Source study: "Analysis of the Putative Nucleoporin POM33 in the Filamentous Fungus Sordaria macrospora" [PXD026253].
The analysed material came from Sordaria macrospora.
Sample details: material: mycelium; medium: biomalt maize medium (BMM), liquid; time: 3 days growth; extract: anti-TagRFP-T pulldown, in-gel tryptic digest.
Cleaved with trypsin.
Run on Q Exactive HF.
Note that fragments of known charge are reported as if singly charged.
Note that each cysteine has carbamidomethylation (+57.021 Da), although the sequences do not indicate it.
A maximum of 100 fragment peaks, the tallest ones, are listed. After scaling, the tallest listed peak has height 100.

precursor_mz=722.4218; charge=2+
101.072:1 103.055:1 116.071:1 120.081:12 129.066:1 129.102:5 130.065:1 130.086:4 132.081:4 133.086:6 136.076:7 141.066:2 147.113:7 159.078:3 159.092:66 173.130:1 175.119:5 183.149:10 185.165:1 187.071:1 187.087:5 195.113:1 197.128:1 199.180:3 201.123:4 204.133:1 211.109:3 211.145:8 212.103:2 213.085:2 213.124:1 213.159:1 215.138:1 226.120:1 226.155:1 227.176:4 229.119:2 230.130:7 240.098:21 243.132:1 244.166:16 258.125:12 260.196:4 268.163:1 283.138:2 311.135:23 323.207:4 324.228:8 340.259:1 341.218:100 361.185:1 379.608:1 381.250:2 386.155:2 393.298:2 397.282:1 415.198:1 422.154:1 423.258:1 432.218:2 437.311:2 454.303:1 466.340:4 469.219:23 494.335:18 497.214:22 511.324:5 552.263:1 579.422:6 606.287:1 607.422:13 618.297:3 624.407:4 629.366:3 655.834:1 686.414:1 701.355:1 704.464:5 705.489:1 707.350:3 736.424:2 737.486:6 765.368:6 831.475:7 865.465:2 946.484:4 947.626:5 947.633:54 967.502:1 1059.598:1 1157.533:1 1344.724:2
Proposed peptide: [Gln->pyro-Glu]-QQAWPILLGIPPK
Posterior probability: 99%
Theoretical neutral mass: 1442.8286 Da
Intensity explained: 68%
Cleavages seen: 10 of 12
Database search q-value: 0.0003
From protein: Rab-GAP TBC domain-containing protein (SMACR_01716, A0A8S8ZYF8)
Position in protein: 59-71
Organism: Sordaria macrospora
Measured neutral mass: 1442.829 Da
Fragment matches:
- 101.07: immonium Q
- 129.10: y1-H2O
- 130.09: y1-NH3
- 147.11: y1
- 159.09: immonium W
- 183.15: int PI-CO
- 195.11: int PP
- 199.18: int IL-CO
- 211.15: int PI
- 212.10: a2
- 226.16: y2-H2O
- 227.18: int IL
- 230.13: int AW-CO
- 240.10: b2
- 244.17: y2
- 258.13: int AW
- 268.16: int GIP
- 283.14: a3
- 311.14: b3
- 323.21: y3-H2O
- 324.23: int PIL
- 340.26: int ILL
- 341.22: y3
- 381.25: int LGIP
- 397.28: int ILLG
- 437.31: int PILL
- 454.30: y4
- 469.22: a4
- 494.34: int PILLG
- 497.21: b4
- 511.32: y5
- 607.42: int PILLGI
- 624.41: y6
- 707.35: b6
- 737.49: y7
- 947.63: y9